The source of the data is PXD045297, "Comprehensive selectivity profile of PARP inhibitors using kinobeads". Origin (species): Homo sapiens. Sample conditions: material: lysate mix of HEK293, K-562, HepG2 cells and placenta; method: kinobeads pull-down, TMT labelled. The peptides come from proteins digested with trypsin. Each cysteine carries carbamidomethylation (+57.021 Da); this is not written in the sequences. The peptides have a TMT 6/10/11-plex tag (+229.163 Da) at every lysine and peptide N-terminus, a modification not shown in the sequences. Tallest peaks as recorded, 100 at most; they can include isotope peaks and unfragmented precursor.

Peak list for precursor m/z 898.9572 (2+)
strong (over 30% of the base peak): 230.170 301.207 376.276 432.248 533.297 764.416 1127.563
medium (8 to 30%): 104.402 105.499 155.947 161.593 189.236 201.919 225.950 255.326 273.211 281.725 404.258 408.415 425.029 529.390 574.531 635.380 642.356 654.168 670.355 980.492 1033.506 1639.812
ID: AMTHFTDECVK, almost certain
Mods: only the fixed ones; Elemental formula: C72[13C]8H127N17[15N]2O23S2; Matched intensity: 76%; Backbone bonds with an ion: 8 of 10; Protein: Serine/threonine-protein kinase TBK1 (TBK1, Q9UHD2); Residues: 597-607; Organism: Homo sapiens; Order not fixed by the main ion series: T6-D7, C9-V10
Matched peaks:
ion	m/z
y1	376.276
y3	635.380
y4	764.416
y6	980.492
y7	1127.563
b1	301.207
b2	432.248
b3	533.297
b4	670.355
b7	1033.506
a1	273.211
a2	404.258
a4	642.356
whole tag	230.170